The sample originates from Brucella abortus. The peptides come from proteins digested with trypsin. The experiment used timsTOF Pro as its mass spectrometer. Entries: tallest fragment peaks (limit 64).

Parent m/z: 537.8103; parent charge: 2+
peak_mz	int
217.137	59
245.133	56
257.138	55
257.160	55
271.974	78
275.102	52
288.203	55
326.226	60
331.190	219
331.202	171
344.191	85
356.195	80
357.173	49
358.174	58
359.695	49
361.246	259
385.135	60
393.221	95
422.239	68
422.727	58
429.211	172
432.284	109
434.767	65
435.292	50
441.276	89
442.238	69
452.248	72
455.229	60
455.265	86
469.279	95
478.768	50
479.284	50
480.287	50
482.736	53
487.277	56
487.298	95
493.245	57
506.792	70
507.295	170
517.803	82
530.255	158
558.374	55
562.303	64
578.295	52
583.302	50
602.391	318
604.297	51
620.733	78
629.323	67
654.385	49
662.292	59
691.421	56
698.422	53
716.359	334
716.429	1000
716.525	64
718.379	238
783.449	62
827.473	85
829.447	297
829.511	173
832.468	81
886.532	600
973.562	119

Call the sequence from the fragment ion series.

The precursor ion (m/z 537.8103, charge 2+) has a neutral mass of 1073.606 Da.

y ladder, read from the C-terminal end, beginning with water plus a proton (19.018):
y(n) 361.246: +342.228 = a gap, not read here
y(n) 432.284: +71.038 = A
y(n) 602.391: +170.107 = a gap that could be A + V, or G + L/I
y(n) 716.429: +114.038 = N
y(n) 829.511: +113.082 = L/I
y(n) 886.532: +57.021 = G
y(n) 973.562: +87.030 = S
Spacing between the final y ion and MH+: 101.05 = T

Starting from a proton (1.007), the b series reads from the N-terminus:
b(n) 530.255: +529.248 = a gap, not read here
b(n) 827.473: +297.218 = a gap, not read here
Mass difference, last b ion to MH+ minus H2O: 229.13 = a gap that could be K + T

Across the two ladders, b 530.255 to the complement of y 602.391: 57.03 = G
Across the two ladders, b 530.255 to the complement of y 432.284: 113.08 = L/I
Across the two ladders, b 827.473 to the complement of y 361.246: 113.10 = L/I

These steps get as far as TSGLNGLAL{229.13}, leaving the gaps open. Each L may be isoleucine.

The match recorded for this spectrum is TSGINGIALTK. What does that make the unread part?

229.13 = TK (calculated 229.143)
Total: 1073.608 Da calculated, 1073.606 Da from the precursor.

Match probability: 99%
Fragment ions: 356.20 int NGIA; 361.25 y3; 432.28 y4; 434.77 y9-H2O++; 455.23 b5-H2O; 478.77 y10-NH3++; 530.26 b6; 602.39 y6; 698.42 y7-H2O; 716.43 y7; 827.47 b9; 829.51 y8; 886.53 y9; 973.56 y10